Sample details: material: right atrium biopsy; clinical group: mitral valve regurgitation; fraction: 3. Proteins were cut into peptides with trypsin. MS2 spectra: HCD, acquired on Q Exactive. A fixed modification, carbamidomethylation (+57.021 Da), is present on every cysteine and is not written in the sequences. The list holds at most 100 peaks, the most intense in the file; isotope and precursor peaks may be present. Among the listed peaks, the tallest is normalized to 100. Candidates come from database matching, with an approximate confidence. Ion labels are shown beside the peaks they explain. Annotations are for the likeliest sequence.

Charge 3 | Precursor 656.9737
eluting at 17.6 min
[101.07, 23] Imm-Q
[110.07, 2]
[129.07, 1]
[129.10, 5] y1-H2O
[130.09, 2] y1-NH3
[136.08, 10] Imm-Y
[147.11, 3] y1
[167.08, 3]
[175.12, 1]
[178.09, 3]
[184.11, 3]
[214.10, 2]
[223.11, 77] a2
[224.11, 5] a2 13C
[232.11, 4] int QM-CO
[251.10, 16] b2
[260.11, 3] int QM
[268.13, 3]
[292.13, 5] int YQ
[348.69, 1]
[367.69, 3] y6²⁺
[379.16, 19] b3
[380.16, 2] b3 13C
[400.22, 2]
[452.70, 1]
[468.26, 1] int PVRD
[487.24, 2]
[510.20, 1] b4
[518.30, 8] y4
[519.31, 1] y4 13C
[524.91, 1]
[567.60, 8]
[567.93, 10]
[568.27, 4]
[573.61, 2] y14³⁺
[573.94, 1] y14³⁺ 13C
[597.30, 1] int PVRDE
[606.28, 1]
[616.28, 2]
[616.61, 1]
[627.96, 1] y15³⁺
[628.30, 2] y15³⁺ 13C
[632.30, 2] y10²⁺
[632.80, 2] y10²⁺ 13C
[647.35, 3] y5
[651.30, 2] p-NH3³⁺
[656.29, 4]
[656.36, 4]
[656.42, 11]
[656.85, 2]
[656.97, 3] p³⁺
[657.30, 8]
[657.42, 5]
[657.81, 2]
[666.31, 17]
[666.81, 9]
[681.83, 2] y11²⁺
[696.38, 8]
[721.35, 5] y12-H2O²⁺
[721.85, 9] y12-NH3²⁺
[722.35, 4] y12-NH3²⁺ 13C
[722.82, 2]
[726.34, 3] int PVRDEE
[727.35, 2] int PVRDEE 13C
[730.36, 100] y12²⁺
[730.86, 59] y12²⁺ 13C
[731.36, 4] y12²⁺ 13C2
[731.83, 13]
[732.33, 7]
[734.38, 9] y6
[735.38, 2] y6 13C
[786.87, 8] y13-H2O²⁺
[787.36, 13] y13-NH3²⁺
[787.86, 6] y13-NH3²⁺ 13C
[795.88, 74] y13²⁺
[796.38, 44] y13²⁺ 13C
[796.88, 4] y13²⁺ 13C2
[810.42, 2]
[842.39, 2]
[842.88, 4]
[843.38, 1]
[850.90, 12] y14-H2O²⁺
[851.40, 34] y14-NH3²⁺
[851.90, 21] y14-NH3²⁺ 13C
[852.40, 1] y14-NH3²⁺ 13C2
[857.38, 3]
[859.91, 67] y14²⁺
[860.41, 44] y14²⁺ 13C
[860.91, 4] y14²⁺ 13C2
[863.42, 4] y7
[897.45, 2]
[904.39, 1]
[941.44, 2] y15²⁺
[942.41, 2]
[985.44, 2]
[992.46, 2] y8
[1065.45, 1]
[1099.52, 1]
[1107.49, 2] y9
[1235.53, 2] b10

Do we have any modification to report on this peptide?
No, none.

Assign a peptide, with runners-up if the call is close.
SYQMPVRDEESESQRK
Estimated confidence: 0.99
Runners-up: none in contention